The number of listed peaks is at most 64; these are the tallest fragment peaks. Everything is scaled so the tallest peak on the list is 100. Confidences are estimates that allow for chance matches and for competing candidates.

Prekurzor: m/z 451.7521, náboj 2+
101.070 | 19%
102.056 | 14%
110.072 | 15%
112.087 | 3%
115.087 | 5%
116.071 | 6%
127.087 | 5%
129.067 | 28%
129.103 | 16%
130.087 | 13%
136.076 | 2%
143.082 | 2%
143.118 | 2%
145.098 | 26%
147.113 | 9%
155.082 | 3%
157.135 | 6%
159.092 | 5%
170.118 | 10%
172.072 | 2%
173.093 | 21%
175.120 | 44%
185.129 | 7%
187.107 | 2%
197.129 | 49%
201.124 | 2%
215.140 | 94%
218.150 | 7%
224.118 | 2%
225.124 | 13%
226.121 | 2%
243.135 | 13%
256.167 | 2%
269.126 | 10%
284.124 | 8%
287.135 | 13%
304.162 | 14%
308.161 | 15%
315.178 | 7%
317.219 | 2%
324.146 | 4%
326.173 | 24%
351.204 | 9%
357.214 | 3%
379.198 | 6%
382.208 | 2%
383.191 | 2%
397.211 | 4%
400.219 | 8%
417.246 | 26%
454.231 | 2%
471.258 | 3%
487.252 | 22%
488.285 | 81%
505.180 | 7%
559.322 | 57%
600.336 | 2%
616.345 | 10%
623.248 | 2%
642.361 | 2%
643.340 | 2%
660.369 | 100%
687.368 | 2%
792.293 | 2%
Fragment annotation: 175.120 -> y1 +R; 304.162 -> y2 +E; 417.246 -> y3 +L; 488.285 -> y4 +A; 559.322 -> y5 +A; 660.369 -> y6 +T; 243.135 -> b2 +EI; 287.135 -> y2-17; 400.219 -> y3-17; 471.258 -> y4-17; 642.361 -> y6-18; 643.340 -> y6-17; 225.124 -> b2-18; 326.173 -> b3-18; 397.211 -> b4-18; 102.056 -> a1; 215.140 -> a2; 115.087 -> int. AA-28; 143.082 -> int. AA; 145.098 -> int. TA-28; 155.082 -> int. TA-18; 157.135 -> int. AL-28; 173.093 -> int. TA; 185.129 -> int. AL; 256.167 -> int. AAL; 357.214 -> int. ITAA; 112.087 -> imm. R-17
First choice: EITAALER, near certain, 99%
Modified residues: none | Calculated mass: 901.4869 Da | Error: +3.0 ppm | Explained intensity: 66% | Backbone bonds with an ion: 6 of 7 | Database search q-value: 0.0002 | Precursor neutral mass: 901.490 Da | Stretches of unproven order: E1-I2

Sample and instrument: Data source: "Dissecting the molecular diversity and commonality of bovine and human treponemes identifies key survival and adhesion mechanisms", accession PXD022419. Recorded for this sample: material: cell pellet. enzyme=trypsin. The mass spectrometer was Q Exactive.